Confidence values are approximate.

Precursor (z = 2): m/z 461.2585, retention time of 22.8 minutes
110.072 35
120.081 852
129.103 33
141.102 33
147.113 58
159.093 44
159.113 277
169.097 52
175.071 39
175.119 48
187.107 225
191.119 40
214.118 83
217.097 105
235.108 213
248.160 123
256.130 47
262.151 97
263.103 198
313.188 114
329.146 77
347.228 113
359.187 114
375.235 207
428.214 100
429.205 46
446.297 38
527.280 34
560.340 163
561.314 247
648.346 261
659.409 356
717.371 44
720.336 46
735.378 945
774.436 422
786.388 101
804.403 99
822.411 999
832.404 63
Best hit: FDVNVVTK
ID confidence: confident
Molecular formula: C42H68N10O13
Theoretical neutral mass: 920.4967 Da
Mass error: +6.2 ppm
Matched intensity: 40%
Bonds covered: 7 of 7
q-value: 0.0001
Protein: Small ribosomal subunit protein uS9 (rpsI, B2URH5)
Protein positions: 62-69
Taxon: Akkermansia muciniphila
Measured neutral mass: 920.502 Da
Matched peaks:
immonium F 120.081
y1-H2O 129.103
y1 147.113
a2 235.108
y2 248.160
b2 263.103
internal VNV 313.188
internal DVN 329.146
y3 347.228
internal DVNV 428.214
y4 446.297
y5 560.340
y6 659.409
y7 774.436
Further peaks fit a co-eluting peptide: VSSSWLSR [z=2] - y1 175.119, b2 187.107, y2 262.151, y3 375.235, y4 561.314, y5 648.346, y6 735.378, y7 822.411

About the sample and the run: The analysed material came from Akkermansia muciniphila ATCC BAA-835. Recorded for this sample: strain: MucT (ATCC BAA-835); material: cells; medium: basal medium; treatment: vehicle control; time: 12 h. Proteins were digested with trypsin. The instrument was Orbitrap Exploris 480, and the fragmentation method was HCD.